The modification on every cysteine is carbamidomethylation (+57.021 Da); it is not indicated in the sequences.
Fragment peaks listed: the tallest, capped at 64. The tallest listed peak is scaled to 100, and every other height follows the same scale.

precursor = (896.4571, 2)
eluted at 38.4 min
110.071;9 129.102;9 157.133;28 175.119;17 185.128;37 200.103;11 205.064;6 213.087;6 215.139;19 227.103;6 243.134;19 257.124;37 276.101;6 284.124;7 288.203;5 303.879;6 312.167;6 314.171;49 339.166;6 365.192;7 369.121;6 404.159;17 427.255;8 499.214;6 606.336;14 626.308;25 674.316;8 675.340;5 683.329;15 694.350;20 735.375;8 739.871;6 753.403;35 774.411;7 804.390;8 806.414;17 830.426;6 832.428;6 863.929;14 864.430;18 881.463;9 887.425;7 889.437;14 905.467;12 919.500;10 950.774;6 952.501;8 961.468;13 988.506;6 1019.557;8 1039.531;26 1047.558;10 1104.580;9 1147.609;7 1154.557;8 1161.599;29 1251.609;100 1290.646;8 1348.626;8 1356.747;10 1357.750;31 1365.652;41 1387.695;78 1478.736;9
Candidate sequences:
#1 AIEINPDSAQPYKW(+3.99)R - 90%
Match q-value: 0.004 | Observed mass: 1790.900 Da | Order not fixed by the main ion series: A1-I2, P11-K13
Assignments: 157.133 (a(2)); 175.119 (y(1)); 185.128 (b(2)); 200.103 (internal AQ); 213.087 (internal PD); 215.139 (internal IE-CO); 243.134 (internal IE); 314.171 (b(3)); 365.192 (y(2)); 427.255 (b(4)); 499.214 (internal PDSAQ); 626.308 (y(10)(2+)); 683.329 (y(11)(2+)); 739.871 (y(12)(2+)); 753.403 (y(5)); 804.390 (y(13)(2+)); 864.430 (y(6)-NH3); 881.463 (y(6)); 952.501 (y(7)); 1039.531 (y(8)); 1154.557 (y(9)); 1251.609 (y(10)); 1348.626 (y(11)-NH3); 1365.652 (y(11)); 1478.736 (y(12))

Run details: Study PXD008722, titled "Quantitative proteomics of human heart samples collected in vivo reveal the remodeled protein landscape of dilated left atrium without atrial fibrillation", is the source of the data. In terms of species, the sample is from Homo sapiens. Experimental condition: material: right atrium biopsy; clinical group: mitral valve regurgitation; fraction: 10. The protease used was trypsin. Peptides were fragmented with HCD and the spectra were recorded on Q Exactive.